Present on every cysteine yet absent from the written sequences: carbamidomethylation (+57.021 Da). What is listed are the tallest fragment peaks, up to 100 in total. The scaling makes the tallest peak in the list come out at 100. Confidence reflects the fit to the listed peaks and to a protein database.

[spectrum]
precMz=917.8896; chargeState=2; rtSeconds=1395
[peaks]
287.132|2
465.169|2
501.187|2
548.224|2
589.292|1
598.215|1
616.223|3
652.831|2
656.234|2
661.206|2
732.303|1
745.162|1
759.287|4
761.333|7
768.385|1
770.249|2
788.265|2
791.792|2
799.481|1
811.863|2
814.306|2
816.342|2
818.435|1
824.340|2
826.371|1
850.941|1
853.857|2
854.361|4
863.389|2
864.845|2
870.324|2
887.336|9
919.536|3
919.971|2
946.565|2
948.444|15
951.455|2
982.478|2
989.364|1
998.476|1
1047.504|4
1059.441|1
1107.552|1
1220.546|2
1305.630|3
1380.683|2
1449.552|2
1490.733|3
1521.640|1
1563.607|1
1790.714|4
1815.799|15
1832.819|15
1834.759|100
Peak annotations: 589.292 y5, 948.444 y8 +PFD, 1047.504 y9 +V, 853.857 y16++, 501.187 b6, 616.223 b7 +D, 788.265 b9 +GD, 887.336 b10 +V, 1563.607 b16, 816.342 y15-H2O++, 598.215 b7-H2O, 770.249 b9-H2O, 1834.759 precursor
Top candidate: GAGEGEDGDVPFDDTTPR
Conf.: fairly confident, 90%
PTMs: none
Chemical formula: C75H111N21O33
Mass error: -0.4 ppm
Matched intensity: 57%
Protein: Uncharacterized protein (PDIGIT_LOCUS5065, A0A9W4XTA2)
Precursor neutral mass: 1833.765 Da
Residues the ladder does not order: G1-A2, G3-E6, G8-D9, P11-D13, D14-T16, P17-R18

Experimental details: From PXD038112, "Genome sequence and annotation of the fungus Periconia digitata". The sample was prepared from Periconia digitata. The sample: strain: Y3 (CNCM I-4278); material: mycelium. Proteins were cut into peptides with trypsin. Mass spectrometer: timsTOF Pro.